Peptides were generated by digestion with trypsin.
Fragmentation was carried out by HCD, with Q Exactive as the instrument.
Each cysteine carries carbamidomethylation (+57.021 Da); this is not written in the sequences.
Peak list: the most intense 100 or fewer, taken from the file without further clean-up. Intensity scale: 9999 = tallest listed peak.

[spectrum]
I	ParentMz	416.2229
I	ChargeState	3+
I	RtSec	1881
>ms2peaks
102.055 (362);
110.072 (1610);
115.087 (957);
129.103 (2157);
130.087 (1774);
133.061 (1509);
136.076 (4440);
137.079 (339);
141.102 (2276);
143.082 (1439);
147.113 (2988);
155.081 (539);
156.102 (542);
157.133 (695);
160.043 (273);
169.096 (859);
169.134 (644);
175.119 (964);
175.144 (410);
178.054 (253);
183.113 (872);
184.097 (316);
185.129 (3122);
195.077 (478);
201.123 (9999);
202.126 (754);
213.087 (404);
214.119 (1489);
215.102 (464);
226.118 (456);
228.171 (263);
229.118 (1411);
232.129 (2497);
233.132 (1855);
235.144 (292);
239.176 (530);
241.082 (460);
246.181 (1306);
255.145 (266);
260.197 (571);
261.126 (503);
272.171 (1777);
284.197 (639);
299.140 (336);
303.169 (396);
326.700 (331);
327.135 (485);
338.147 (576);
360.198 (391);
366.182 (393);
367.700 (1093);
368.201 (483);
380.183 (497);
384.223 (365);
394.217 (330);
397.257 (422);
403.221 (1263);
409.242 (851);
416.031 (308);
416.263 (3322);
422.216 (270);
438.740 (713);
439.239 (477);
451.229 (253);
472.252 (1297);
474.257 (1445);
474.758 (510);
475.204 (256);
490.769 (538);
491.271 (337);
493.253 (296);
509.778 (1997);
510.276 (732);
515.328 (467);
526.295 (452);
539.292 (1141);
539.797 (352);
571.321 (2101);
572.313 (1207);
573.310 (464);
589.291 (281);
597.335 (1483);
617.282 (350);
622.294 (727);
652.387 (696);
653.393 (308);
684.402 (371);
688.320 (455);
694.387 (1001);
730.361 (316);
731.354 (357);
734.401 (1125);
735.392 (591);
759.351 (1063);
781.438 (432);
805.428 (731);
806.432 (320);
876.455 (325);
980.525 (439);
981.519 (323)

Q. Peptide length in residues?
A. 12 residues.

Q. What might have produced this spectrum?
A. DLAAAAHAEHIK (prob. 99%)

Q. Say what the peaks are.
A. 102.055 Imm-E, 110.072 Imm-H, 129.103 y1-18, 130.087 y1-17, 147.113 y1, 201.123 a2, 202.126 a2 M+1, 214.119 int. AAA, 229.118 b2, 260.197 y2, 338.147 int. HAE, 367.700 y6(2+), 368.201 y6(2+) M+1, 394.217 y7-18(2+), 397.257 y3, 403.221 y7(2+), 438.740 y8(2+), 439.239 y8(2+) M+1, 451.229 int. AEHI, 474.257 y9(2+), 474.758 y9(2+) M+1, 475.204 int. HAEH, 509.778 y10(2+), 510.276 y10(2+) M+1, 526.295 y4, 597.335 y5, 734.401 y6, 805.428 y7, 806.432 y7 M+1, 876.455 y8